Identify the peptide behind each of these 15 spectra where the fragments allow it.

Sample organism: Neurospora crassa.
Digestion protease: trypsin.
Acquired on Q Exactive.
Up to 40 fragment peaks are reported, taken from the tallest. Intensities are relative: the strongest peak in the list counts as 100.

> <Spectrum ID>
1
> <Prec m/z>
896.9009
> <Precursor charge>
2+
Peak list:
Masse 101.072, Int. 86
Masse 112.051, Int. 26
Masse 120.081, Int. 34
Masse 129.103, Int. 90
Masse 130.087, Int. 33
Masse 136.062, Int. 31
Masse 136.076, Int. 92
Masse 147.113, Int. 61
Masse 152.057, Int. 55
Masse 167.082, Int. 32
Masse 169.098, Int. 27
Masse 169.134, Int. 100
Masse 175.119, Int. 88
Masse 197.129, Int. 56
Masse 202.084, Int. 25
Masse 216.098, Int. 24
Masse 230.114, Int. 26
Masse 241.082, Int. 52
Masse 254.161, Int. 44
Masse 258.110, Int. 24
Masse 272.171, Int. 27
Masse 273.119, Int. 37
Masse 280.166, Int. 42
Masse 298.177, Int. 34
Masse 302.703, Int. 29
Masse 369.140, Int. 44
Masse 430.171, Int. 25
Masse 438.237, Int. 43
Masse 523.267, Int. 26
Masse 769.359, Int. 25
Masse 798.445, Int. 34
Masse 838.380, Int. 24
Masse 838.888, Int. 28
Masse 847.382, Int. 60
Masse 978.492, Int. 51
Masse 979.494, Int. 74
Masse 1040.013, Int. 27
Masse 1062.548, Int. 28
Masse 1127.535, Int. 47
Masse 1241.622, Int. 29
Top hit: YSGGASSMT[+79.9663]GDRPVTVK
Estimated probability: 15%
Close rivals: YSGGASS[+79.9663]MTGDRPVTVK [15%]; YSGGAS[+79.9663]SMTGDRPVTVK [10%]; YS[+79.9663]GGASSMTGDRPVTVK [10%]
Neutral mass: 1791.787 Da
Peak annotations under the best match: imm Y (136.076) | y1-H2O (129.103) | y1 (147.113) | y1-NH3 (130.087)

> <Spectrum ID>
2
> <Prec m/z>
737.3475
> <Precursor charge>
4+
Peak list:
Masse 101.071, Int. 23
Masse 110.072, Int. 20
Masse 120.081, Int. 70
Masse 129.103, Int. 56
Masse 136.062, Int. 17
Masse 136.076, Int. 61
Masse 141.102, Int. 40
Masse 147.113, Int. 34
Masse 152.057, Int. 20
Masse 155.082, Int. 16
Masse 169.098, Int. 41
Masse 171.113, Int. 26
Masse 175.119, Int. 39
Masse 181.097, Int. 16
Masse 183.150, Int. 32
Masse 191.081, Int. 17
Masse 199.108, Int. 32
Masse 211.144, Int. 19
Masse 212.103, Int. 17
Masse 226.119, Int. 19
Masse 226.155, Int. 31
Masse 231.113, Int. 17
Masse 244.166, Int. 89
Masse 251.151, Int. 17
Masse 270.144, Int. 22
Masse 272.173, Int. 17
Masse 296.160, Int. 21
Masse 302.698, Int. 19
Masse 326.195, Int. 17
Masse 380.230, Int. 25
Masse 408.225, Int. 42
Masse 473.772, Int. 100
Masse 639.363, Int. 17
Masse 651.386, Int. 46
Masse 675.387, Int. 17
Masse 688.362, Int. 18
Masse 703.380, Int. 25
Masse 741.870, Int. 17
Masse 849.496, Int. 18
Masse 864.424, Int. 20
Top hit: APTPNGENGKNQYTFDS[+79.9663]VPPTPGPGVPK
Estimated probability: 35%
Close rivals: APTPNGENGKNQYT[+79.9663]FDSVPPTPGPGVPK [25%]; APTPNGENGKNQY[+79.9663]TFDSVPPTPGPGVPK [20%]; APT[+79.9663]PNGENGKNQYTFDSVPPTPGPGVPK [10%]
From protein: ribose-phosphate diphosphokinase (NCU01786, Q1K4Q8) | Neutral mass: 2945.361 Da
Peak annotations under the best match: y10++ (473.772) | y2 (244.166) | imm F (120.081) | imm Y (136.076) | y1-H2O (129.103) | y7 (651.386) | int(PGPGV) (408.225) | b2 (169.098) | a2 (141.102) | y1 (147.113) | int(PT) (199.108) | y2-H2O (226.155) | int(PT-CO) (171.113) | imm Q (101.071) | b3 (270.144) | int(PTP) (296.160) | y9 (849.496) | y7++ (326.195) | int(PN) (212.103) | int(PG) (155.082) | int(PT-H2O) (181.097)

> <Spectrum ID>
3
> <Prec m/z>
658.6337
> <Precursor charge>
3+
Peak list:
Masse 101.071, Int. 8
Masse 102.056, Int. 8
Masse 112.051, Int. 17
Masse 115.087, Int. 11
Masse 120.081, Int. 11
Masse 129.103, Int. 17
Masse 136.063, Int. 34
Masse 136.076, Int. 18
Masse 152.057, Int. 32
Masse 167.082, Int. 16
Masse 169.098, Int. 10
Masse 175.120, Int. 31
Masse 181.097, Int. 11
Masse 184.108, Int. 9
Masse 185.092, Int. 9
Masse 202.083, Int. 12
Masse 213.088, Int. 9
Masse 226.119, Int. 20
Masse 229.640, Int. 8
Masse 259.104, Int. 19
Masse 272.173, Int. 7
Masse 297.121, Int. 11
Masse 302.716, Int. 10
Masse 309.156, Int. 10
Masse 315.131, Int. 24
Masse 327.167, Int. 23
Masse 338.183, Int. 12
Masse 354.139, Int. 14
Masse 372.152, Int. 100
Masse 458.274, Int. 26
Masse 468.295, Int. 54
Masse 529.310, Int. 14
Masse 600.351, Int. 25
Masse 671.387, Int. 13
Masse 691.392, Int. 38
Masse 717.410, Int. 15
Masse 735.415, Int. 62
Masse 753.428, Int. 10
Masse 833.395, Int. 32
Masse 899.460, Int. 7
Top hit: DTPT[+79.9663]PSFSTSTTAAAPVSR
Estimated probability: 25%
Close rivals: DT[+79.9663]PTPSFSTSTTAAAPVSR [20%]; DTPTPSFSTS[+79.9663]TTAAAPVSR [10%]; DTPTPS[+79.9663]FSTSTTAAAPVSR [10%]
Neutral mass: 1972.879 Da
Peak annotations under the best match: y1 (175.120) | y4 (458.274) | y6 (600.351) | y5 (529.310) | y7 (671.387) | imm F (120.081) | y4++ (229.640)

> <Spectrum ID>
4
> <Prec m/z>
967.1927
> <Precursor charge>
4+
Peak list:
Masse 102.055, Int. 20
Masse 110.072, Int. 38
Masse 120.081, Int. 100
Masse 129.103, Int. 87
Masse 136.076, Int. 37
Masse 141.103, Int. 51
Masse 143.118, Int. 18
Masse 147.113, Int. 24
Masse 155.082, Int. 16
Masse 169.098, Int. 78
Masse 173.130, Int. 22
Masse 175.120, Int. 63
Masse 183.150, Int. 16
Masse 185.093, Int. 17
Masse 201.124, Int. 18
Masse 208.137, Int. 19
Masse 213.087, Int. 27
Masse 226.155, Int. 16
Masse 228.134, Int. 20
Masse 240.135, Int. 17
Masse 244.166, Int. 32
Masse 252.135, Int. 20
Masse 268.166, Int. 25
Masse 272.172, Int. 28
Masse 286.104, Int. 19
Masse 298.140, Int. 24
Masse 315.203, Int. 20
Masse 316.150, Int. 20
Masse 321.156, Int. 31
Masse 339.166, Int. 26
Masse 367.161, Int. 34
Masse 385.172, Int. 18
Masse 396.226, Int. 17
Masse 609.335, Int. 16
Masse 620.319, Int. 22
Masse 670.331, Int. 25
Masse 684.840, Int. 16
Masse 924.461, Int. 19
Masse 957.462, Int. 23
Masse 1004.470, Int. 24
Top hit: ESS[+79.9663]VEPAVQATEDLTISDVKPSTEVTDKDM[+15.9949]HDAPK
Estimated probability: 15%
Close rivals: ES[+79.9663]SVEPAVQATEDLTISDVKPSTEVTDKDM[+15.9949]HDAPK [15%]; ESSVEPAVQATEDLTIS[+79.9663]DVKPSTEVTDKDM[+15.9949]HDAPK [10%]; ESSVEPAVQATEDLT[+79.9663]ISDVKPSTEVTDKDM[+15.9949]HDAPK [10%]
Neutral mass: 3864.742 Da
Peak annotations under the best match: y1-H2O (129.103) | imm H (110.072) | y2 (244.166) | y1 (147.113) | y8 (957.462) | y3 (315.203) | a1 (102.055) | b3-H3PO4 (286.104) | b4-H3PO4 (385.172) | y2-H2O (226.155)

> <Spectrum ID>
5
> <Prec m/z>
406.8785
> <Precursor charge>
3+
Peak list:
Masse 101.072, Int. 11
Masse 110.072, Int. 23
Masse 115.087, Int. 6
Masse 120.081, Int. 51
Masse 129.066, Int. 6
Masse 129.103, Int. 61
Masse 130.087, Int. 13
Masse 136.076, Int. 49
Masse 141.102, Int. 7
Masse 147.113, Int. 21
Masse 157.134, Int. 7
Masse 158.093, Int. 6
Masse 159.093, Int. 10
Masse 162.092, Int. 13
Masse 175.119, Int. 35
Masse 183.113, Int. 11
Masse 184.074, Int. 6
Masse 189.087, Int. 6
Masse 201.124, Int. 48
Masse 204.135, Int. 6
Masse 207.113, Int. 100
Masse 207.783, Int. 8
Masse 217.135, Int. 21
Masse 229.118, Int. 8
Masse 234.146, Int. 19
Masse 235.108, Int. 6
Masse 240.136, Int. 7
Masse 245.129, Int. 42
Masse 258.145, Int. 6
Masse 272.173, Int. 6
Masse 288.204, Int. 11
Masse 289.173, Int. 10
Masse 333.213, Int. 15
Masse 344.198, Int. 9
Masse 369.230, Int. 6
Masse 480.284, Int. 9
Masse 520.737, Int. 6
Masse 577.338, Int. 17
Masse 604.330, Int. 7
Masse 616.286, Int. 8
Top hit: DLLDSAAEKEK
Estimated probability: 90%
Close rivals: -
Mods: none | Matched intensity: 23% | Cleavages seen: 3 of 10 | From protein: Serine--tRNA ligase, cytoplasmic (NCU01443, Q7RWF9) | Neutral mass: 1217.614 Da | Order taken from the database: D1-L2, L3-A6, A7-E10
Peak annotations: y1-H2O (129.103) | a2 (201.124) | y1 (147.113) | y1-NH3 (130.087) | b2 (229.118) | y5 (604.330) | y2-H2O (258.145)

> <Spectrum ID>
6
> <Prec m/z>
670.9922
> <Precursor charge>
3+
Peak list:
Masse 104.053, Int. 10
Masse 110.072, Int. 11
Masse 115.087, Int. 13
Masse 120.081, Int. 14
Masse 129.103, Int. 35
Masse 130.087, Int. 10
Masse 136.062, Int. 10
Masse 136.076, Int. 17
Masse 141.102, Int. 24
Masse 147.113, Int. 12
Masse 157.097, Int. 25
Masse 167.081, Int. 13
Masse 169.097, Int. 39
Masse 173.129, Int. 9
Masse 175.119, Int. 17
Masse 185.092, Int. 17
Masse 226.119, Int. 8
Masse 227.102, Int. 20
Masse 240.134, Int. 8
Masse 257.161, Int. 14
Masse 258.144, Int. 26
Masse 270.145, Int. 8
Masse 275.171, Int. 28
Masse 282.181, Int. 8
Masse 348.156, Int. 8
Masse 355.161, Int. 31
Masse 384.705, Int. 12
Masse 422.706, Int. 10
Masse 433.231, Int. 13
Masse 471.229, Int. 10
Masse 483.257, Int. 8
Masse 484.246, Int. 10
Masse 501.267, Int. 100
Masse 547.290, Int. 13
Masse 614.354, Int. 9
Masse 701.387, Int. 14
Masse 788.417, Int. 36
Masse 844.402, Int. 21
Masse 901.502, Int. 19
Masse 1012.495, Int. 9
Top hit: SPYKAPS[+79.9663]MPALSSLPEQK
Estimated probability: 99%
Close rivals: -
Mods: phosphorylation on S7 | Matched intensity: 83% | Cleavages seen: 10 of 17 | From protein: EH domain binding protein epsin 2 (NCU04783, Q7S626) | Neutral mass: 2009.955 Da | Order taken from the database: S1-P2, K4-A5, P6-A10, P15-E16
Peak annotations: y4 (501.267) | int(AP) (169.097) | y7 (788.417) | y1-H2O (129.103) | int(PEQ) (355.161) | y2 (275.171) | y2-NH3 (258.144) | a2 (157.097) | int(AP-CO) (141.102) | b8-H3PO4 (844.402) | int(PE) (227.102) | y8 (901.502) | imm Y (136.076) | b2 (185.092) | y2-H2O (257.161) | y6 (701.387) | b2-H2O (167.081) | b5 (547.290) | y1 (147.113) | b9-H3PO4++ (471.229) | imm M (104.053) | b8-H3PO4++ (422.706) | y1-NH3 (130.087) | y4-NH3 (484.246) | b10-H3PO4 (1012.495) | y5 (614.354) | y4-H2O (483.257) | int(PAL) (282.181) | b3 (348.156)

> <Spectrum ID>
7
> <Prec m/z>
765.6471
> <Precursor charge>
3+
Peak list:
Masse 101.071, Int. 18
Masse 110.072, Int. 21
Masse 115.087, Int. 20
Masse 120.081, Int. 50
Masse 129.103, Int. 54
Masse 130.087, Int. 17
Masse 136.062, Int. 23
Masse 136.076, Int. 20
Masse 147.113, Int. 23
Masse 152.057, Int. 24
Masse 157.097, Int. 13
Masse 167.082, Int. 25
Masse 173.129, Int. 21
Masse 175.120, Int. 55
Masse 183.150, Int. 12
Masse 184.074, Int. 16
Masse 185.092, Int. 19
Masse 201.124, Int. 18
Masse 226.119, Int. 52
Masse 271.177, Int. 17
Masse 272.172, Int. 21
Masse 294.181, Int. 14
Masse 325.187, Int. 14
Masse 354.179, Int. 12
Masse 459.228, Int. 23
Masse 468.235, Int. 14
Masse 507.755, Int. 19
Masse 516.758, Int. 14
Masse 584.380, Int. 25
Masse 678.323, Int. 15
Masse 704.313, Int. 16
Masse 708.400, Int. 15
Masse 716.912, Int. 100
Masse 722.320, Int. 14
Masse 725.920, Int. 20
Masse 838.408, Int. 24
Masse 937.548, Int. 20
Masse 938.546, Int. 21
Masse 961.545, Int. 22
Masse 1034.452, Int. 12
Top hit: HSHSTTAPQTDFS[+79.9663]NDEAVDR
Estimated probability: 55%
Close rivals: -
Neutral mass: 2293.919 Da
Peak annotations: y1 (175.120) | imm F (120.081) | imm H (110.072) | imm Q (101.071) | y6 (704.313) | b7 (722.320) | y9-H3PO4 (1034.452)

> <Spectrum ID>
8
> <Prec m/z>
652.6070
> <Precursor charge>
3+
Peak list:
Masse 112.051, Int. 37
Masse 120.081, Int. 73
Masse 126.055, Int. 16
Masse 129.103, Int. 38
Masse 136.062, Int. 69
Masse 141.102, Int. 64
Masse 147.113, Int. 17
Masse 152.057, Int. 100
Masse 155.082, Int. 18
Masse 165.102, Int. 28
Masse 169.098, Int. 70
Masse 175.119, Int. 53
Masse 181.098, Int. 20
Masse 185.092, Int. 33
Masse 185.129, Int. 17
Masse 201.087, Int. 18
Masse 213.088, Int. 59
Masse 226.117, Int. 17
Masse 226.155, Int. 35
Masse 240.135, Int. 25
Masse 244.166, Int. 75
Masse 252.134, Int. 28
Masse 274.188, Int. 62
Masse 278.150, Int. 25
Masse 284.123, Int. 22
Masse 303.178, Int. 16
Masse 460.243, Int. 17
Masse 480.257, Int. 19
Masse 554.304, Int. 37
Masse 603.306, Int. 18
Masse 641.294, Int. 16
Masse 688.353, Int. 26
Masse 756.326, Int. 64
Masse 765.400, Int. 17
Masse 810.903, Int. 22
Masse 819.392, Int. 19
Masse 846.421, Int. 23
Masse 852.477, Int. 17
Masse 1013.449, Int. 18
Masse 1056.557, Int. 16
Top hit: S[+79.9663]RNATEDPDAMEVDTPK
Estimated probability: 50%
Close rivals: SRNAT[+79.9663]EDPDAMEVDTPK [40%]
From protein: Nucleolar GTP-binding protein 1 (NCU05289, Q7S908) | Neutral mass: 1954.799 Da
Peak annotations under the best match: y2 (244.166) | b7-H3PO4 (756.326) | y1-H2O (129.103) | y2-H2O (226.155) | y6 (688.353) | y7 (819.392) | y4 (460.243) | y1 (147.113)

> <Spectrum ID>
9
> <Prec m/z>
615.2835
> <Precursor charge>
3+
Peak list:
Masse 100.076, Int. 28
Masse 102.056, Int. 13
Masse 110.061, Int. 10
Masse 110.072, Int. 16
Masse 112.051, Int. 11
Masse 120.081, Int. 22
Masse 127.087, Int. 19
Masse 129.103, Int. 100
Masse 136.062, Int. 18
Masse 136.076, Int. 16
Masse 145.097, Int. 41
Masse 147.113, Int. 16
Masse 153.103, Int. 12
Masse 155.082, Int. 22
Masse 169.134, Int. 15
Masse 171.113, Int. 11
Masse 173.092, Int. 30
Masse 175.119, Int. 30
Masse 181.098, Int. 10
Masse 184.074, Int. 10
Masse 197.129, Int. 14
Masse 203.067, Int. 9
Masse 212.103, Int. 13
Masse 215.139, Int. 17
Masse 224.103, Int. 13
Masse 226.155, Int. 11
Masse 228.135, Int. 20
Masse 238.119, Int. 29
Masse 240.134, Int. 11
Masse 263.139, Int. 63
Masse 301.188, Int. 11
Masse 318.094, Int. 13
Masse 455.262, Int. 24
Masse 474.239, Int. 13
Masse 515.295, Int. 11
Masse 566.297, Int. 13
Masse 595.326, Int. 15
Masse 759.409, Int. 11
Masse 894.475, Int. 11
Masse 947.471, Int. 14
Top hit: LLNNMM[+15.9949]LADY[+79.9663]HERK
Estimated probability: 35%
Close rivals: LLNNM[+15.9949]MLADY[+79.9663]HERK [20%]
Neutral mass: 1842.829 Da
Peak annotations under the best match: y1-H2O (129.103) | b4 (455.262) | imm H (110.072) | y1 (147.113) | imm Y (136.076) | imm E (102.056)

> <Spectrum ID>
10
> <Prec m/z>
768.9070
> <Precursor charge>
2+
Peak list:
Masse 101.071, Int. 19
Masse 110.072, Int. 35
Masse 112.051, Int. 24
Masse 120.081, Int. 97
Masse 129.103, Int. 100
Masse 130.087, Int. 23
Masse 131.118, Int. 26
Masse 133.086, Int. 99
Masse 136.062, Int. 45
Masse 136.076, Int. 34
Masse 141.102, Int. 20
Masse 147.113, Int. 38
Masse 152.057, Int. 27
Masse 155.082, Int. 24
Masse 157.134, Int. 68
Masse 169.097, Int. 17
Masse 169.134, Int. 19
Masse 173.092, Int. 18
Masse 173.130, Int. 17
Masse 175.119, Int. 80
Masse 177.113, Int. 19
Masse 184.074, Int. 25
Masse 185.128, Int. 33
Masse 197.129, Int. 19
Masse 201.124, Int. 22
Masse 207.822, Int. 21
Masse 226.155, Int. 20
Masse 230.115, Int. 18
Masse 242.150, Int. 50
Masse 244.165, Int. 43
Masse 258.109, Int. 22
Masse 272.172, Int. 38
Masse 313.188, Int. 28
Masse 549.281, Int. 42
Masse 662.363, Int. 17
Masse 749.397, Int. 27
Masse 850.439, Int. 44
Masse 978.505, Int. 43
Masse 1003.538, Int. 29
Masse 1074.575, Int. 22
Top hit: AISSTVQTSLGPYGR
Estimated probability: 99%
Close rivals: -
Mods: none | Matched intensity: 32% | Cleavages seen: 7 of 14 | From protein: T-complex protein 1 subunit theta (NCU07567, Q7S1Y6) | Neutral mass: 1535.799 Da | Order taken from the database: A1-I2, S3-V6, G11-G14
Peak annotations: y1 (175.119) | a2 (157.134) | y8 (850.439) | a3 (244.165) | y9 (978.505) | y5 (549.281) | imm Y (136.076) | b2 (185.128) | y7 (749.397) | imm Q (101.071) | y6 (662.363)

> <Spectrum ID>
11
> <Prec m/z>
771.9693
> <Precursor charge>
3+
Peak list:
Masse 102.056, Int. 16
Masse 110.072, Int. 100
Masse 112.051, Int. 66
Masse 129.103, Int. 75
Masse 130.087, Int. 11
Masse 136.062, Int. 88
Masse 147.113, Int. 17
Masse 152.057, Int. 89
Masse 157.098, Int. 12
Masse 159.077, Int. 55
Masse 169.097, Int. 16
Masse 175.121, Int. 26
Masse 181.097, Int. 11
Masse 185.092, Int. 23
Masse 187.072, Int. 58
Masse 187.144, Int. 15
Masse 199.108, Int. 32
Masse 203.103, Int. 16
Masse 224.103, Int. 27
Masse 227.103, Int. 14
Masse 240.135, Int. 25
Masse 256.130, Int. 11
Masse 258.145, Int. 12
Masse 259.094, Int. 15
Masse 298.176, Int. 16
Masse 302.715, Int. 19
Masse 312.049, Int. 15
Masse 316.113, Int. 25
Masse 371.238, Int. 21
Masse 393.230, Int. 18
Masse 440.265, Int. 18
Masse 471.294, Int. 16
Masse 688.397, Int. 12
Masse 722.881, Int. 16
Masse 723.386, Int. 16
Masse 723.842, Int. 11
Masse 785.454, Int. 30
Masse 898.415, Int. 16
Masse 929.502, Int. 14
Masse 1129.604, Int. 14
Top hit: no peptide assigned
Neutral mass: 2312.886 Da

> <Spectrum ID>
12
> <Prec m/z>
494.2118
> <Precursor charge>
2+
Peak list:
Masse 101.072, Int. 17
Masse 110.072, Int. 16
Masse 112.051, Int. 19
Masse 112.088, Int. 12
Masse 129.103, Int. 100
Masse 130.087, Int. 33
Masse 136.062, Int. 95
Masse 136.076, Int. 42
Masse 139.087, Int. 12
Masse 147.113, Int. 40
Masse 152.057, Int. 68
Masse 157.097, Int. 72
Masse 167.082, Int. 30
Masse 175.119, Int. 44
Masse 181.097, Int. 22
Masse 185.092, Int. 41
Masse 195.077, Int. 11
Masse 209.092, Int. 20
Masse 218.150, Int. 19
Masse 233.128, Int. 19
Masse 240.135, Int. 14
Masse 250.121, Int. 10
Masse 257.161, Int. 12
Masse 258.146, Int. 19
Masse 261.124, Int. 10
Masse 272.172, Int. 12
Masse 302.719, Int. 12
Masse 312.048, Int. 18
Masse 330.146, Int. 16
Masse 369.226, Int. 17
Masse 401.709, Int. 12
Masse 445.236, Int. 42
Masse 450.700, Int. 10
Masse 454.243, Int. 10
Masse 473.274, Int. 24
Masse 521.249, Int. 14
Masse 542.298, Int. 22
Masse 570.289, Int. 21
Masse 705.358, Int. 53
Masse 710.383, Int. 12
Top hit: SPYS[+79.9663]PTQK
Estimated probability: 99%
Close rivals: -
Mods: phosphorylation on S4 | Matched intensity: 50% | Cleavages seen: 4 of 7 | From protein: Calponin-homology (CH) domain-containing protein (NCU00277, Q7RZT7) | Neutral mass: 986.409 Da | Order taken from the database: Y3-S4, P5-Q7
Peak annotations: y1-H2O (129.103) | a2 (157.097) | y6-H3PO4 (705.358) | imm Y (136.076) | b2 (185.092) | y1 (147.113) | y1-NH3 (130.087) | b2-H2O (167.082) | y4 (473.274) | y5-H3PO4 (542.298) | y2-NH3 (258.146) | imm Q (101.072) | b3-H2O (330.146) | y7-H3PO4++ (401.709) | y2-H2O (257.161) | y7++ (450.700)

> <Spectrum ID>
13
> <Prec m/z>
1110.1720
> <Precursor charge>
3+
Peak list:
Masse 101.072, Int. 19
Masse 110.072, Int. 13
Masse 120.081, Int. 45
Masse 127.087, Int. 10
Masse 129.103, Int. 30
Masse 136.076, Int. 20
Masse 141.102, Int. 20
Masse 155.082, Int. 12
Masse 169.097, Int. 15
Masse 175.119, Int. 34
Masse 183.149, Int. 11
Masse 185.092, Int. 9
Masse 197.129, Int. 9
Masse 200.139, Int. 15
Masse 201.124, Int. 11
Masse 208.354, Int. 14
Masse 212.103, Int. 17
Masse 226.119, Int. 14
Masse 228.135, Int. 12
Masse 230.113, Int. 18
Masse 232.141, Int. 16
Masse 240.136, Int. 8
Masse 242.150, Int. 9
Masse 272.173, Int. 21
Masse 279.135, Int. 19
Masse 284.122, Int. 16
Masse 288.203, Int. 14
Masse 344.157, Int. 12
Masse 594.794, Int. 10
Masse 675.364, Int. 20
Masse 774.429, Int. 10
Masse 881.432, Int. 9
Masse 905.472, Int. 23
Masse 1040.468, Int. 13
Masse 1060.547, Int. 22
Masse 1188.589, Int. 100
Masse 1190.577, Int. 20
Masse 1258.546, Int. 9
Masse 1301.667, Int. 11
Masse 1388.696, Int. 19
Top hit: GPPT[+79.9663]HDENGEEIQTQNISIPADMVGC[+57.0215]IIGR
Estimated probability: 75%
Close rivals: GPPTHDENGEEIQT[+79.9663]QNISIPADMVGC[+57.0215]IIGR [10%]
From protein: KH domain RNA-binding protein (NCU06251, U9W326) | Neutral mass: 3327.494 Da
Peak annotations under the best match: y11 (1188.589) | y1 (175.119) | y8 (905.472) | y6 (675.364) | imm Q (101.072) | y13 (1388.696) | y2 (232.141) | int(PAD) (284.122) | imm H (110.072) | int(TQN) (344.157) | b2 (155.082) | y12 (1301.667) | a2 (127.087) | y7 (774.429) | y11++ (594.794) | b12-H3PO4 (1258.546)

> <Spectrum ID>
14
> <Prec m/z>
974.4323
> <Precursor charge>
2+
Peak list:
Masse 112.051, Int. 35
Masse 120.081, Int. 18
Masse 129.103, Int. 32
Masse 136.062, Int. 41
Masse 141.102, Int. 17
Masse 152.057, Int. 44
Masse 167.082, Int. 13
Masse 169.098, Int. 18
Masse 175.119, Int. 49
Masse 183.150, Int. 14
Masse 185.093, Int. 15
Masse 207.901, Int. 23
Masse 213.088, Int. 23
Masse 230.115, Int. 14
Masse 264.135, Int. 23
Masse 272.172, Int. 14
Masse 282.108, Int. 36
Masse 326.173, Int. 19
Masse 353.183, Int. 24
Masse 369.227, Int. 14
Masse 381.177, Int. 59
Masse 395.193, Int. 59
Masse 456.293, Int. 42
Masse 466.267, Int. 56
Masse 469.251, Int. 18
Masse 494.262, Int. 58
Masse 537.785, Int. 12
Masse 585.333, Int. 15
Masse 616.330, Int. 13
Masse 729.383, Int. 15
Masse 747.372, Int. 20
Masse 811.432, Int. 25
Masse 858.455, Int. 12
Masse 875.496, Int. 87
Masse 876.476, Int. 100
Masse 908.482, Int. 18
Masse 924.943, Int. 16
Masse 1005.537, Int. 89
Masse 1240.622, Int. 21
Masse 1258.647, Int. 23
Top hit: LPDS[+79.9663]VPSS[+79.9663]PPPEEPLAR
Estimated probability: 90%
Close rivals: LPDS[+79.9663]VPS[+79.9663]SPPPEEPLAR [5%]
Mods: phosphorylation on S4 and phosphorylation on S8 | Matched intensity: 34% | Cleavages seen: 7 of 16 | From protein: Chromatin remodeling factor 5-1 (crf5-1, Q7SAC4) | Neutral mass: 1946.850 Da | Order taken from the database: L1-D3, S4-S8, P11-E12, P14-A16
Peak annotations under the best match: y9 (1005.537) | b4-H3PO4 (395.193) | b5-H3PO4 (494.262) | y1 (175.119) | y4 (456.293) | y7 (811.432) | y12-H3PO4 (1258.647) | b3 (326.173) | y8 (908.482) | y5 (585.333) | a2 (183.150) | y10-H3PO4++ (537.785)

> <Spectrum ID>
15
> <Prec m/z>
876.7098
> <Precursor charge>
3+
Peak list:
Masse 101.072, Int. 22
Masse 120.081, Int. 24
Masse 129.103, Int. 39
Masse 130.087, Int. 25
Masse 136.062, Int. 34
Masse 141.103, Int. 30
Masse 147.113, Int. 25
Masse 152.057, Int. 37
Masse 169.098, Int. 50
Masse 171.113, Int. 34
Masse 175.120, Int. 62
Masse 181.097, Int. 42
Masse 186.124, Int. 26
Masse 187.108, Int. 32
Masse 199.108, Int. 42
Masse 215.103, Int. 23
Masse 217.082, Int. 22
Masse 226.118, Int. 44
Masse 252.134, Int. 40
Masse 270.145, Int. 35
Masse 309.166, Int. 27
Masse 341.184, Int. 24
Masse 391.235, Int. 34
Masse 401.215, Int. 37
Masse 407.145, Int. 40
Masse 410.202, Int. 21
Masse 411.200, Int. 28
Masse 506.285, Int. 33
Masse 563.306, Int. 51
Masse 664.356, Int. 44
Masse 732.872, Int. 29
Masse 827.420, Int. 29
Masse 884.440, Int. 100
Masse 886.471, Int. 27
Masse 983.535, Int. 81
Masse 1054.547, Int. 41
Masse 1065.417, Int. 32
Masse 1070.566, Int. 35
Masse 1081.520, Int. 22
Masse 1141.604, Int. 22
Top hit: DVEAAT[+79.9663]PPSGDDSSTLVEEQEPFK
Estimated probability: 35%
Close rivals: DVEAATPPSGDDSST[+79.9663]LVEEQEPFK [10%]; DVEAATPPSGDDSS[+79.9663]TLVEEQEPFK [5%]; DVEAATPPSGDDS[+79.9663]STLVEEQEPFK [5%]
Neutral mass: 2627.108 Da
Peak annotations under the best match: y1-H2O (129.103) | y3 (391.235) | a2 (187.108) | y1-NH3 (130.087) | y1 (147.113) | imm F (120.081) | b2 (215.103) | imm Q (101.072)